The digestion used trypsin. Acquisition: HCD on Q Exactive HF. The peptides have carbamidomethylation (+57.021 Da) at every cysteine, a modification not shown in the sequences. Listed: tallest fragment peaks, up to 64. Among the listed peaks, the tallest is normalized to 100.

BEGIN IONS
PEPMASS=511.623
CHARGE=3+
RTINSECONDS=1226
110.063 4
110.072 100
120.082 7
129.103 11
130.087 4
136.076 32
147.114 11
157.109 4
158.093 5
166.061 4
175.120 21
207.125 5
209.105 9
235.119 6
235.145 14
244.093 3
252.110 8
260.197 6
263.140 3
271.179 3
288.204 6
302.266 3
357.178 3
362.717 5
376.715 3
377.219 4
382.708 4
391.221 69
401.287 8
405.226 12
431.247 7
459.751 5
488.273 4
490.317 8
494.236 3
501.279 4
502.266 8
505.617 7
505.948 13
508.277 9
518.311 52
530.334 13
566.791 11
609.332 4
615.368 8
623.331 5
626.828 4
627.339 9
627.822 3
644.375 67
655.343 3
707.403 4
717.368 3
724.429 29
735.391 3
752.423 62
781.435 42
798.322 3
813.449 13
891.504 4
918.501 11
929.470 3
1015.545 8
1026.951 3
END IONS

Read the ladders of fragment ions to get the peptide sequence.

The neutral mass is 1531.847 Da for the 3+ precursor at m/z 511.623.

For the y series, read from the C-terminus and start from water plus a proton (19.018):
y1 175.120: +156.102 = R
y2 288.204: +113.084 = L/I
y3 401.287: +113.083 = L/I
y4 530.334: +129.047 = E
y5 644.375: +114.041 = N
y6 781.435: +137.060 = H
y7 918.501: +137.066 = H
y8 1015.545: +97.044 = P
Intact peptide (MH+) less the final y ion: 517.31 = a gap (residues unknown)

b series, read from the N-terminus, beginning at a proton (1.007):
b? 405.226: +404.219 = a gap (residues unknown)
b? 518.311: +113.085 = L/I
b? 615.368: +97.057 = P
b? 752.423: +137.055 = H

Reading, N- to C-terminus: <gap 404.219>LPHHNELLR (unresolved stretches are given as masses). Leu and Ile weigh the same, so both are written L.

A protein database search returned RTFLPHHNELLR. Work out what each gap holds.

404.219: RTF, 404.217 by calculation
Total: 1531.837 Da calculated, 1531.847 Da from the precursor.

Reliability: 0.99
Peak labels: y(1) at 175.120, y(2) at 288.204, y(3) at 401.287, y(4) at 530.334, y(5) at 644.375, y(6) at 781.435, y(6)++ at 391.221, y(7) at 918.501, y(7)++ at 459.751, y(8) at 1015.545, y(8)++ at 508.277, b(3) at 405.226, b(4) at 518.311, b(5) at 615.368, b(6) at 752.423, b(6)++ at 376.715, b(8)++ at 502.266, b(9)++ at 566.791, b(10)++ at 623.331, y(1)-H2O at 157.109, y(1)-NH3 at 158.093, y(2)-NH3 at 271.179, y(6)-NH3++ at 382.708, b(4)-NH3 at 501.279, b(6)-NH3 at 735.391, a(4) at 490.317, a(6) at 724.429, precursor-H2O+++ at 505.617, precursor-NH3+++ at 505.948, internal PH-CO at 207.125, internal PH at 235.119, internal NE at 244.093, internal HN at 252.110, internal NEL at 357.178, internal HNEL at 494.236, Imm-H at 110.072, Imm-F at 120.082